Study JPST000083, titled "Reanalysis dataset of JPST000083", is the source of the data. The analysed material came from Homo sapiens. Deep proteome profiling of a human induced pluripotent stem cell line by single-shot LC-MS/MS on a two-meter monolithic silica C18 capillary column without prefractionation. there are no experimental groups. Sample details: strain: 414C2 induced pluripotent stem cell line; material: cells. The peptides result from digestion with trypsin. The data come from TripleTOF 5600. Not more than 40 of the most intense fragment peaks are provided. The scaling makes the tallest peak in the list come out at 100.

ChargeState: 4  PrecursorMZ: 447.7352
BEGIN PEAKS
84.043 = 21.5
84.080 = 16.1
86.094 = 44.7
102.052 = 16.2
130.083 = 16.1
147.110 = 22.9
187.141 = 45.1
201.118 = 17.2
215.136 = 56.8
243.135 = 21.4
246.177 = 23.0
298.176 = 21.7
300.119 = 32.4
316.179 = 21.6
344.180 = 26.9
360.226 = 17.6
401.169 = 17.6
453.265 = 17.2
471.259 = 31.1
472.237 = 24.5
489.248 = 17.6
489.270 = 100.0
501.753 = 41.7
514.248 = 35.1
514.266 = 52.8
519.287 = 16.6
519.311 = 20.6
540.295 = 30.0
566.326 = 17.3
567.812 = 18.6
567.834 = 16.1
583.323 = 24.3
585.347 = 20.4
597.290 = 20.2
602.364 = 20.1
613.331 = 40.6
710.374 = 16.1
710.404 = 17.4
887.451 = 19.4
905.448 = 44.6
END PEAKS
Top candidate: TITLEVEPSDTIENVK
Match confidence: probable, 90%
Modifications: none
Theoretical neutral mass: 1786.9200 Da
Share of listed intensity explained: 61%
Bonds covered: 8 of 15
Identified fragments:
BEGIN PEAKS
84.043 = 21.5 [immonium E-H2O]
84.080 = 16.1 [immonium K-NH3]
86.094 = 44.7 [immonium L/I]
102.052 = 16.2 [immonium E]
130.083 = 16.1 [y1-NH3]
147.110 = 22.9 [y1]
187.141 = 45.1 [a2]
201.118 = 17.2 [n/a]
215.136 = 56.8 [b2]
243.135 = 21.4 [n/a]
246.177 = 23.0 [y2]
298.176 = 21.7 [b3-H2O]
300.119 = 32.4 [n/a]
316.179 = 21.6 [b3]
344.180 = 26.9 [TLE internal]
360.226 = 17.6 [y3]
401.169 = 17.6 [n/a]
453.265 = 17.2 [n/a]
471.259 = 31.1 [y4-H2O]
472.237 = 24.5 [y4-NH3]
489.248 = 17.6 [n/a]
489.270 = 100.0 [y4]
501.753 = 41.7 [y9 2+]
514.248 = 35.1 [PSDTI internal]
514.266 = 52.8 [n/a]
519.287 = 16.6 [n/a]
519.311 = 20.6 [n/a]
540.295 = 30.0 [b5-H2O]
566.326 = 17.3 [n/a]
567.812 = 18.6 [n/a]
567.834 = 16.1 [n/a]
583.323 = 24.3 [n/a]
585.347 = 20.4 [n/a]
597.290 = 20.2 [n/a]
602.364 = 20.1 [n/a]
613.331 = 40.6 [n/a]
710.374 = 16.1 [n/a]
710.404 = 17.4 [n/a]
887.451 = 19.4 [y8-H2O]
905.448 = 44.6 [y8]
END PEAKS